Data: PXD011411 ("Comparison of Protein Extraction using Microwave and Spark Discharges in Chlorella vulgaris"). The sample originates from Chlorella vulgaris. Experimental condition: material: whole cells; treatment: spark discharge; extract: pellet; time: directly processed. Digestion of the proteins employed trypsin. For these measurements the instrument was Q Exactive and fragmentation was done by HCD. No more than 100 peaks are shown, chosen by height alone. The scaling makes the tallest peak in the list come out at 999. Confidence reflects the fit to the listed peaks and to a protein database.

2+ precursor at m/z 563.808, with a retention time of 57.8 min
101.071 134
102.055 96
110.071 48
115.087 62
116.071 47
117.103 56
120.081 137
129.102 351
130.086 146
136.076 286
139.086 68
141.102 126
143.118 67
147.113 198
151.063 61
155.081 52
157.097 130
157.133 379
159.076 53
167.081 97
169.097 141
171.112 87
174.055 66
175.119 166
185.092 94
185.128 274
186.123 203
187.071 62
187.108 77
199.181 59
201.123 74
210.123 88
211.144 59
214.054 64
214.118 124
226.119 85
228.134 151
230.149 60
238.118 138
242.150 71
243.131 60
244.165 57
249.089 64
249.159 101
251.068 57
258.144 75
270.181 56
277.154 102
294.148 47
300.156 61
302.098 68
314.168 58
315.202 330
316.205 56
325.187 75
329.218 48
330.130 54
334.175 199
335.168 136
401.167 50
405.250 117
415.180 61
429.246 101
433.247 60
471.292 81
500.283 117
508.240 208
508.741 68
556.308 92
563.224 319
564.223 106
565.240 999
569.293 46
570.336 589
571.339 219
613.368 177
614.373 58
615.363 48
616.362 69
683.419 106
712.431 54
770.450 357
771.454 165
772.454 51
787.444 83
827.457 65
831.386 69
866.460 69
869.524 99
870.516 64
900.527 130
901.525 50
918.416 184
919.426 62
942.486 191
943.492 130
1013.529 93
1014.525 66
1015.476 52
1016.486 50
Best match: LADDVLANPAK
Est. probability: 99%
Also possible: none in contention
Mods: none | Elemental formula: C49H83N13O17 | Calculated monoisotopic mass: 1125.6030 Da | Explained intensity: 26% | Bond coverage: 9 of 10 | Observed mass: 1125.601 Da
Interpreted peaks: y1-H2O (129.10), y1-NH3 (130.09), y1 (147.11), a2 (157.13), b2 (185.13), y2-NH3 (201.12), b3 (300.16), int ADD (302.10), y3 (315.20), y3 iso1 (316.21), int DDV (330.13), int ADDV (401.17), b4 (415.18), y4 (429.25), y5 (500.28), y6 (613.37), y6 iso1 (614.37), y7 (712.43), y8 (827.46), y9 (942.49), y9 iso1 (943.49), y10 (1013.53), y10 iso1 (1014.53)